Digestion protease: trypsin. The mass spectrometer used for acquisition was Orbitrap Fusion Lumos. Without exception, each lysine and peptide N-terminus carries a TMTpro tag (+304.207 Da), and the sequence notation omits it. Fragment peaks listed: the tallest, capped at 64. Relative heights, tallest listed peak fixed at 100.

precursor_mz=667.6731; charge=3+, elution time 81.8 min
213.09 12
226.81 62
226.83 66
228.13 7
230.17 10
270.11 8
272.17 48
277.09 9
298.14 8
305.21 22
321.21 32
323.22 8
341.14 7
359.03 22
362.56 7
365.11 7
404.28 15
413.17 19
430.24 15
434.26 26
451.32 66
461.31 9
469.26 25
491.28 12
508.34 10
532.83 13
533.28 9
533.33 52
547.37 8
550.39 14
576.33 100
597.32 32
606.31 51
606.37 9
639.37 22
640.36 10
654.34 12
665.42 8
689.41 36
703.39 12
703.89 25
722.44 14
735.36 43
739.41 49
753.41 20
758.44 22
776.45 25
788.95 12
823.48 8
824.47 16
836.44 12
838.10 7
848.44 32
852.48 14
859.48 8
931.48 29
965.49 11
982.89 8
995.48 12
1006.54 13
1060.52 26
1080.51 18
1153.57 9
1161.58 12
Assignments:
y_3 +FFR	469.26
y_4 +H	606.31
y_5 +E	735.36
y_6 +I	848.44
y_7 +M(ox)	995.48
b_1 +V	404.28
b_2 +G	461.31
b_3 +D	576.33
b_4 +L	689.41
b_5 +S	776.45
b_7 +TE	1006.54
b_8 +M(ox)	1153.57
y_7-CH4SO	931.48
y_8-CH4SO	1060.52
b_5-H2O	758.44
b_6-H2O	859.48
tag ion	305.21
Interpretation: VGDLSTEM(ox)IEHFFR - very high
Modified residues: oxidation on M8
Chemical formula: C83[13C]7H138N20[15N]2O27S
Share of listed intensity explained: 35%
Neutral mass: 1999.997 Da
Order taken from the database: T6-E7, F12-R14